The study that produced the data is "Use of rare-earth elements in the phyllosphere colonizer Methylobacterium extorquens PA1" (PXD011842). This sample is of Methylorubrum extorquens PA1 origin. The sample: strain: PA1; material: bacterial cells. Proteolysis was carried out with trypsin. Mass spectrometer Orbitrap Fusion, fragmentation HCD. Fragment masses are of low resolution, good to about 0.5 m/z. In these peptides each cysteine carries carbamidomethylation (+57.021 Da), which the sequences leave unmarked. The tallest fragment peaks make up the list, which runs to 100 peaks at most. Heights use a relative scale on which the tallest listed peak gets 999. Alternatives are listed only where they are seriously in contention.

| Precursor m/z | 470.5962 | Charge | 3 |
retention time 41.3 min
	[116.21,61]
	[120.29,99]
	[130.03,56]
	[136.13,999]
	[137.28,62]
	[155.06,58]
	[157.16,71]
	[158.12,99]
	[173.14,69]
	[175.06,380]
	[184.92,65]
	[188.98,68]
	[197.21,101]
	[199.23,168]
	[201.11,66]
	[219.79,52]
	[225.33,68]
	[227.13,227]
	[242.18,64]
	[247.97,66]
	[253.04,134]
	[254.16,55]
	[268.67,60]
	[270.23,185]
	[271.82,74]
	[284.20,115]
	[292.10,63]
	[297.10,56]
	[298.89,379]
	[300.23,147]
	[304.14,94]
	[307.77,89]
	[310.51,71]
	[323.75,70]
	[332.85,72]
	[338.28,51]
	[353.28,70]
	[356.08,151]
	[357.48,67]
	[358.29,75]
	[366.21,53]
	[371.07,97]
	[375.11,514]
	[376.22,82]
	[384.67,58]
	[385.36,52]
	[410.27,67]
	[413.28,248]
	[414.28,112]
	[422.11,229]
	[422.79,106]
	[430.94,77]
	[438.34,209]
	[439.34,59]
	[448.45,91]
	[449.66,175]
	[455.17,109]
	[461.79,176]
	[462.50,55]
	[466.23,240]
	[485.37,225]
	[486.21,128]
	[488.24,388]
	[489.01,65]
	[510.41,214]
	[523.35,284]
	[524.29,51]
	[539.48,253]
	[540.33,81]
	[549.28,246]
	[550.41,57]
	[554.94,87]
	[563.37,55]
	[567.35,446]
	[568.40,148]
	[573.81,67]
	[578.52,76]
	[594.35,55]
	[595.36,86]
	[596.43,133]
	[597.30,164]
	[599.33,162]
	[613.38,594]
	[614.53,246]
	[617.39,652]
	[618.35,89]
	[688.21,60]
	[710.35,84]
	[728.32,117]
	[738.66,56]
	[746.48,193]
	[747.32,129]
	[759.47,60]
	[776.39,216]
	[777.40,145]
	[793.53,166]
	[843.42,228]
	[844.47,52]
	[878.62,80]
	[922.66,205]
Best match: LRPVTPEELAER
Conf.: near certain, 99%
Next best: none
Modifications: none
Chemical formula: C61H104N18O20
Mass error: -0.5 ppm
Backbone bonds with an ion: 9 of 11
Source protein: Gamma carbonic anhydrase family protein (KEC54_08705, A0A2N9AUV5)
Location: 146-157
Taxon: Methylorubrum extorquens
Observed mass: 1408.767 Da
Fragment annotation:
- 158.12: y1-NH3
- 175.06: y1
- 242.18: a2
- 270.23: b2
- 284.20: b5²⁺
- 304.14: y2
- 332.85: b6²⁺
- 375.11: y3
- 376.22: y3+i
- 422.11: y7²⁺
- 461.79: b8²⁺
- 466.23: b4
- 488.24: y4
- 549.28: b5-H2O
- 567.35: b5
- 568.40: b5+i
- 599.33: y5-H2O
- 617.39: y5
- 746.48: y6
- 793.53: b7
- 843.42: y7
- 844.47: y7+i
- 922.66: b8